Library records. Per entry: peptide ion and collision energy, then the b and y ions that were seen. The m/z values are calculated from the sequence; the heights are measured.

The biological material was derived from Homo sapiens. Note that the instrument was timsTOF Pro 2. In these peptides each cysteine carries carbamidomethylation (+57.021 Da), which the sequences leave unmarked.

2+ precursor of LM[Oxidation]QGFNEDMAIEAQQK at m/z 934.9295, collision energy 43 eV
-----
474.267,61 (y4);
603.310,48 (y5);
716.394,40 (y6);
787.431,100 (y7);
836.361,83 (b7);
1082.428,9 (b9);
1153.465,37 (b10);
1480.674,21 (y13)
-----

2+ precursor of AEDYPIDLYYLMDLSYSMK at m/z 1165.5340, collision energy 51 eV
-----
316.114,95 (b3);
479.177,100 (b4);
528.249,61 (y4);
576.230,36 (b5);
615.281,72 (y5);
689.314,68 (b6);
728.365,50 (y6);
804.341,44 (b7);
843.392,58 (y7);
917.425,9 (b8);
974.432,33 (y8);
1080.488,41 (b9);
1087.516,15 (y9);
1243.552,46 (b10);
1250.580,15 (y10);
1356.636,75 (b11);
1602.703,8 (b13)
-----

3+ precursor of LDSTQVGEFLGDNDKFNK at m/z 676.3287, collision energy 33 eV
-----
229.118,49 (b2);
408.224,65 (y3);
417.198,39 (b4);
525.764,51 (y9²⁺);
536.319,17 (y4);
545.257,37 (b5);
599.299,63 (y10²⁺);
644.325,57 (b6);
651.346,29 (y5);
663.820,46 (y11²⁺);
692.331,52 (y12²⁺);
701.346,49 (b7);
741.865,48 (y13²⁺);
765.389,45 (y6);
805.894,46 (y14²⁺);
810.381,41 (b15²⁺);
830.389,33 (b8);
856.418,62 (y15²⁺);
880.416,30 (y7);
899.934,100 (y16²⁺);
937.437,44 (y8);
957.447,65 (y17²⁺);
977.457,4 (b9);
1050.521,19 (y9);
1197.590,46 (y10);
1326.632,4 (y11);
1383.654,11 (y12);
1482.722,33 (y13)
-----

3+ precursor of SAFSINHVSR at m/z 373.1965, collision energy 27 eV
-----
306.145,69 (b3);
306.664,80 (y5²⁺);
361.219,76 (y3);
406.722,100 (y7²⁺);
498.278,76 (y4);
612.321,37 (y5);
725.405,64 (y6);
812.437,66 (y7)
-----

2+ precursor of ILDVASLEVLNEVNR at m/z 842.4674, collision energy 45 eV
-----
227.175,34 (b2);
289.162,20 (y2);
342.202,20 (b3);
388.230,25 (y3);
441.271,32 (b4);
512.308,53 (b5);
517.273,19 (y4);
599.340,37 (b6);
631.316,52 (y5);
712.424,33 (b7);
744.400,60 (y6);
841.467,25 (b8);
843.468,32 (y7);
940.535,28 (b9);
972.511,50 (y8);
1053.619,13 (b10);
1085.595,20 (y9);
1172.627,100 (y10);
1243.664,45 (y11);
1342.733,15 (y12);
1457.759,8 (y13);
1570.844,11 (y14)
-----

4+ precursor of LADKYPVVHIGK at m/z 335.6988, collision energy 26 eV
-----
204.134,15 (y2);
317.218,59 (y3);
375.237,100 (y7²⁺);
454.277,64 (y4);
553.346,70 (y5);
597.338,41 (b11²⁺);
652.414,72 (y6);
749.467,87 (y7)
-----

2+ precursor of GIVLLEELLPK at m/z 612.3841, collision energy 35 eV
-----
244.166,100 (y2);
270.181,60 (b3);
357.250,63 (y3);
383.265,47 (b4);
470.334,33 (y4);
599.376,19 (y5);
625.392,48 (b6);
728.419,69 (y6);
754.435,36 (b7);
841.503,67 (y7);
867.519,24 (b8);
954.587,35 (y8);
1053.655,17 (y9)
-----

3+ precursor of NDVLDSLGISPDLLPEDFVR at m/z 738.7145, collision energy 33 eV
-----
230.077,34 (b2);
329.146,28 (b3);
381.693,47 (y6²⁺);
442.230,16 (b4);
536.283,41 (y4);
557.257,4 (b5);
600.817,26 (y10²⁺);
644.289,33 (b6);
644.333,33 (y11²⁺);
665.325,32 (y5);
700.875,30 (y12²⁺);
757.373,12 (b7);
762.378,100 (y6);
814.394,19 (b8);
875.462,27 (y7);
927.478,30 (b9);
988.546,17 (y8);
993.033,32 (y18²⁺);
1014.510,23 (b10);
1103.573,30 (y9);
1200.626,17 (y10);
1226.590,16 (b12);
1287.658,12 (y11);
1339.674,37 (b13)
-----

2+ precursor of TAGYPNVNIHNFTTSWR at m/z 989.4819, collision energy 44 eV
-----
393.177,88 (b4);
448.230,45 (y3);
549.278,53 (y4);
604.273,63 (b6);
650.326,67 (y5);
703.341,48 (b7);
797.394,100 (y6);
817.384,22 (b8);
911.437,67 (y7);
930.468,43 (b9);
1048.496,59 (y8);
1161.580,33 (y9);
1181.570,9 (b11);
1275.623,70 (y10);
1328.638,36 (b12);
1374.691,45 (y11);
1429.686,9 (b13);
1488.734,20 (y12);
1585.787,21 (y13)
-----